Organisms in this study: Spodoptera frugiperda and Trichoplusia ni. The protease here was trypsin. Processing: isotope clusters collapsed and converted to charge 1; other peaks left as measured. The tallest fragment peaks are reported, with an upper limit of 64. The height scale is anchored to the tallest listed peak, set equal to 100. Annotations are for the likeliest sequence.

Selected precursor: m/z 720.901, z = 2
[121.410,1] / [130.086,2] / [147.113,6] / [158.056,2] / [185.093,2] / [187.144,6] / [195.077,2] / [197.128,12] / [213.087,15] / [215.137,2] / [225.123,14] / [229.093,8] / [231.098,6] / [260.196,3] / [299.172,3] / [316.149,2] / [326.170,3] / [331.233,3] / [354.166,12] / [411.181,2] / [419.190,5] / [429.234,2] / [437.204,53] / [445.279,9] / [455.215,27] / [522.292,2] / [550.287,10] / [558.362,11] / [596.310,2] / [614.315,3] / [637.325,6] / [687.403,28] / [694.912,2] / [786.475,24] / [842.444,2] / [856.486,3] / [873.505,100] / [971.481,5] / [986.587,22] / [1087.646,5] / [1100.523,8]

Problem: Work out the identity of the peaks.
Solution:
* 873.51 = y8
* 437.20 = b4-H2O
* 687.40 = y6
* 455.22 = b4
* 786.48 = y7
* 986.59 = y9
* 213.09 = int ET-H2O
* 225.12 = b2
* 197.13 = a2
* 354.17 = b3
* 558.36 = y5
* 550.29 = b5-H2O
* 445.28 = y4
* 187.14 = int TL-CO
* 637.33 = b6-H2O
* 147.11 = y1
* 231.10 = int ET
* 1087.65 = y10
* 331.23 = y3
* 260.20 = y2
* 299.17 = int LNA
* 856.49 = y8-NH3
* 326.17 = a3
* 429.23 = int LSVE
* 215.14 = int TL
* 130.09 = y1-NH3
* 316.15 = int SVE

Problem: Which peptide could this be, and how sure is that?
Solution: (pyro)-QIETLSVELNALK - near certain, 99%

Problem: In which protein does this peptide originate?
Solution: GrpE protein homolog (LOC113505431, A0A7E5WUR4, Trichoplusia ni), residues 61 to 73.